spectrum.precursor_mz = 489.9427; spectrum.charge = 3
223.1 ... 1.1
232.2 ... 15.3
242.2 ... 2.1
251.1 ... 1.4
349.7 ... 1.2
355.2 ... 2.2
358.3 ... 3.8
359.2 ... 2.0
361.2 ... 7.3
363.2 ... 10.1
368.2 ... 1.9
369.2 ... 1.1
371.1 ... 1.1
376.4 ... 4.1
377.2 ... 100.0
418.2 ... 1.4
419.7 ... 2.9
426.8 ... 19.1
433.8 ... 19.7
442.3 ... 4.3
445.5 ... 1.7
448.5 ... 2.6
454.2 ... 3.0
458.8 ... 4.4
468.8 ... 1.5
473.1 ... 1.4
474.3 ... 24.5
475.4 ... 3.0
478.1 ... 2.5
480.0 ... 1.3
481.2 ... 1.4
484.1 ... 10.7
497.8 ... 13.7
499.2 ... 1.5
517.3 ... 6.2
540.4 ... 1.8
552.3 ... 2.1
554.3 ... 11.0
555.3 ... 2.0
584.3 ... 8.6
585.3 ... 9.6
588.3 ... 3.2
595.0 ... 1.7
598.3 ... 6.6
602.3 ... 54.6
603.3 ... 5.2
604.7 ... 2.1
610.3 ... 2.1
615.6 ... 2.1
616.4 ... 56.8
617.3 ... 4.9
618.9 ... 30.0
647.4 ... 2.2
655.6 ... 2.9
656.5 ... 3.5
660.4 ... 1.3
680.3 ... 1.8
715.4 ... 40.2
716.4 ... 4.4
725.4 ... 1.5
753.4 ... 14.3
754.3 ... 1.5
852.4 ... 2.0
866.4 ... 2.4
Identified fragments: y(2) at 232.2 | y(6)++ at 358.3 | y(3) at 361.2 | b(5)++ at 377.2 | y(7)++ at 426.8 | b(6)++ at 433.8 | y(4) at 474.3 | y(4) M+1 at 475.4 | parent-H2O+++ at 484.1 | b(7)++ at 497.8 | b(3) at 517.3 | b(8)++ at 554.3 | y(5)-H2O at 584.3 | y(5)-NH3 at 585.3 | a(4) at 588.3 | b(4)-H2O at 598.3 | y(5) at 602.3 | y(5) M+1 at 603.3 | b(4) at 616.4 | b(4) M+1 at 617.3 | b(9)++ at 618.9 | b(10)++ at 647.4 | y(6) at 715.4 | y(6) M+1 at 716.4 | b(5) at 753.4 | b(5) M+1 at 754.3 | b(6) at 866.4
Match: (tmt)-EASVHIQLEGR
How sure: very strong, 99%
Share of listed intensity explained: 85%; Protein: Integrin alpha-4 (ITGA4, P13612); Organism: Homo sapiens; Neutral mass: 1466.806 Da; Stretches of unproven order: E1-S3

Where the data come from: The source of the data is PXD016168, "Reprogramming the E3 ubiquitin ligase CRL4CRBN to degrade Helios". Material from Homo sapiens was analysed. Experimental condition: run type: fraction series; strain: Jurkat; material: cells; health: T-cell acute lymphoblastic leukemia cell line; time: 4 hours; tmt channels: vehicle (DMSO) x3, ALV1 1 µM, ALV2 1 µM; fraction: 5. Peptides were produced with trypsin as the protease. How were the spectra acquired? On Orbitrap Fusion Lumos, using CID. Fragment masses are of low resolution, good to about 0.5 m/z.